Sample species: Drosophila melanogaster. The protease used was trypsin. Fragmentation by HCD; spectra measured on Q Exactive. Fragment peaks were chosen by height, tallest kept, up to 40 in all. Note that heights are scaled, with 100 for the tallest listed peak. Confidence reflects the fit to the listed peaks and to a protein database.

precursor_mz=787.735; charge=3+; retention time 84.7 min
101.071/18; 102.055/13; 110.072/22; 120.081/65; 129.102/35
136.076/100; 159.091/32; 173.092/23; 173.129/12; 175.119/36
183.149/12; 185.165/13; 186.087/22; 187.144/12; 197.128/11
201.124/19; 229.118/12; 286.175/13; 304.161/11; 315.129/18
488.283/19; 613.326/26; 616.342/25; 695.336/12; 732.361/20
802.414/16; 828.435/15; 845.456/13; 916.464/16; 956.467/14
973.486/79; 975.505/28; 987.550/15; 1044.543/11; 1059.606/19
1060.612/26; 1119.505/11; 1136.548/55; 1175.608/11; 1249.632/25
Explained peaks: 175.119: y(1), 304.161: y(2), 488.283: y(4), 616.342: y(5), 802.414: y(6), 916.464: y(7), 973.486: y(8), 1136.548: y(9), 1249.632: y(10), 186.087: b(2), 315.129: b(3), 695.336: b(7)-17, 173.092: TA internal, 201.124: VE-28 internal, 229.118: VE internal, 101.071: Imm-Q, 102.055: Imm-E, 136.076: Imm-Y, 159.091: Imm-W
Leading candidate: ANEANLVETAVIYGNWQALER (prob. 99%)
Monoisotopic mass: 2360.1761 Da
Explained intensity: 57%
Bonds covered: 11 of 20
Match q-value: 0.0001
Taxon: Drosophila melanogaster
Observed mass: 2360.183 Da
Order taken from the database: A1-N2, A4-V11, A18-L19